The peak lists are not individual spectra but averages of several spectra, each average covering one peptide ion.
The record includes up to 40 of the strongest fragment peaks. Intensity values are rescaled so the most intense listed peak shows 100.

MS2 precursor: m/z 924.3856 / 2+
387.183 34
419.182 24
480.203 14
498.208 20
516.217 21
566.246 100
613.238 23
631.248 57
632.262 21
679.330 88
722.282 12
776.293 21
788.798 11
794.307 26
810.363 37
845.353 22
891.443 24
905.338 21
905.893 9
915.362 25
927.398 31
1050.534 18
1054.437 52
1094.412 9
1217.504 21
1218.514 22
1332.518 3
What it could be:
  GTIDEDYEDMLFEDR	confident, 99%
Theoretical neutral mass: 1846.7567 Da
Intensity explained: 86%
Fragment annotation:
387.183 34 b4
419.182 24 y3
480.203 14 ?
498.208 20 b5-H2O
516.217 21 b5
566.246 100 y4
613.238 23 b6-H2O
631.248 57 b6
632.262 21 b6 iso1
679.330 88 y5
722.282 12 y11-H2O^2
776.293 21 b7-H2O
788.798 11 y12^2
794.307 26 b7
810.363 37 y6
845.353 22 y13^2
891.443 24 ?
905.338 21 b8-H2O
905.893 9 ?
915.362 25 p-H2O^2
927.398 31 ?
1050.534 18 ?
1054.437 52 y8
1094.412 9 ?
1217.504 21 y9
1218.514 22 y9 iso1
1332.518 3 y10

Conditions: The sample comes from Zea mays. How were the ions fragmented? By CID.